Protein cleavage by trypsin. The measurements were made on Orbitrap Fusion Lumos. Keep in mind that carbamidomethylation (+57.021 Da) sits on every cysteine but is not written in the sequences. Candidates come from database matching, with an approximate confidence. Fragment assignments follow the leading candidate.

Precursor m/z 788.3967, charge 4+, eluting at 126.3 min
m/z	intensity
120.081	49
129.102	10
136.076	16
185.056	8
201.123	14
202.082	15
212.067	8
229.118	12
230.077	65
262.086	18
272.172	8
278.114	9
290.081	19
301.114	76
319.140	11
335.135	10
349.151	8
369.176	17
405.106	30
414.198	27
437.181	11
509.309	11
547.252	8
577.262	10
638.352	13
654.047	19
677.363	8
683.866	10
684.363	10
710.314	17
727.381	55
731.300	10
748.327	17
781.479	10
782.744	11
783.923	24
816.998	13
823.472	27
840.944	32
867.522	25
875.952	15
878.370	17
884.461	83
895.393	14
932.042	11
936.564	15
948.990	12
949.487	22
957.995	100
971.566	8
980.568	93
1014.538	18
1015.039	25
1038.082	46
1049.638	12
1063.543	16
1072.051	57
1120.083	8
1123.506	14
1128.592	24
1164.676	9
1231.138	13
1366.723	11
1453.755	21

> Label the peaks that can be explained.
509.309 -> y4 | 638.352 -> y5 | 823.472 -> y7 | 1049.638 -> y9 | 1366.723 -> y12 | 683.866 -> y12^2 | 1453.755 -> y13 | 727.381 -> y13^2 | 783.923 -> y14^2 | 840.944 -> y15^2 | 884.461 -> y16^2 | 957.995 -> y17^2 | 1014.538 -> y18^2 | 1072.051 -> y19^2 | 1128.592 -> y20^2 | 230.077 -> b2 | 301.114 -> b3 | 414.198 -> b4 | 577.262 -> b5 | 748.327 -> b7 | 895.393 -> b8 | 1123.506 -> b10 | 129.102 -> y1-18 | 875.952 -> y16-17^2 | 948.990 -> y17-18^2 | 949.487 -> y17-17^2 | 1063.543 -> y19-17^2 | 1120.083 -> y20-17^2 | 212.067 -> b2-18 | 731.300 -> b7-17 | 878.370 -> b8-17 | 202.082 -> a2 | 201.123 -> LS internal | 229.118 -> ID internal | 278.114 -> YN internal | 319.140 -> NGF internal | 335.135 -> YNG internal | 349.151 -> FSN internal | 120.081 -> imm F | 136.076 -> imm Y | 684.363 -> y12^2+i | 1015.039 -> y18^2+i

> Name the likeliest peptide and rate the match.
DNAIYNGFIDIFSNLSSDDLLGKESFKK
Posterior probability: 99%
Next best: none close

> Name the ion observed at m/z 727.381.
m/z 727.381 is y13^2: the last 13 residues (SSDDLLGKESFKK), charge 2+.